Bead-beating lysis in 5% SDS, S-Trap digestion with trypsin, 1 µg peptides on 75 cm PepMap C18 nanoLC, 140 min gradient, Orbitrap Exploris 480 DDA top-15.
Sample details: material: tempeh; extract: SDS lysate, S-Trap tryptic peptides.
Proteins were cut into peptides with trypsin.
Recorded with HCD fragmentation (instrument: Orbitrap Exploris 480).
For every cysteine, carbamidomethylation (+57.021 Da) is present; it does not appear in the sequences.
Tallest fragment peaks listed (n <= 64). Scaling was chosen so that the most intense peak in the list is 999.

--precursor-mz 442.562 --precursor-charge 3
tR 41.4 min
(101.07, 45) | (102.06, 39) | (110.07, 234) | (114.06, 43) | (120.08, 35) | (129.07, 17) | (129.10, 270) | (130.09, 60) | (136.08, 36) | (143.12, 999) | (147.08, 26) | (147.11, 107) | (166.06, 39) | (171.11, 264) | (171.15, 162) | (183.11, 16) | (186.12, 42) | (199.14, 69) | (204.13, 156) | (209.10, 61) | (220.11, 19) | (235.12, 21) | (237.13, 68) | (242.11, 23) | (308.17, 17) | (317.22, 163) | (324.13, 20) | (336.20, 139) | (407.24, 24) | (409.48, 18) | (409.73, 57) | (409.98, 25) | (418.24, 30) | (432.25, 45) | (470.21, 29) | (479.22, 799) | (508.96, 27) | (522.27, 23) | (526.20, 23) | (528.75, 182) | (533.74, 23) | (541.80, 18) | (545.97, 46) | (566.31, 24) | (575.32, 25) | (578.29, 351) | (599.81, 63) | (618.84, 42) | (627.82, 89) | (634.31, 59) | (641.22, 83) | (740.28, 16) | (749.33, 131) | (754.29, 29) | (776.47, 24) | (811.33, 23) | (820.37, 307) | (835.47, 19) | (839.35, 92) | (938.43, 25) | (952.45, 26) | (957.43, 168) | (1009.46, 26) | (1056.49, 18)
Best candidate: AVVVHADSDDLGK
Chance of being right: 99%
Modified residues: none; Formula: C56H92N16O21; Intensity explained: 81%; Backbone bonds with an ion: 11 of 12
Peak annotations:
- 110.07: immonium H
- 129.10: y1-H2O
- 130.09: y1-NH3
- 143.12: a2
- 147.11: y1
- 171.11: b2
- 171.15: int VV-CO
- 186.12: y2-H2O
- 199.14: int VV
- 204.13: y2
- 209.10: int HA
- 237.13: int VH
- 308.17: int VHA
- 317.22: y3
- 324.13: int HAD
- 336.20: int VVH
- 432.25: y4
- 470.21: y9-H2O++
- 479.22: y9++
- 528.75: y10++
- 578.29: y11++
- 627.82: y12++
- 634.31: y6
- 749.33: y7
- 820.37: y8
- 957.43: y9
- 1009.46: b10
- 1056.49: y10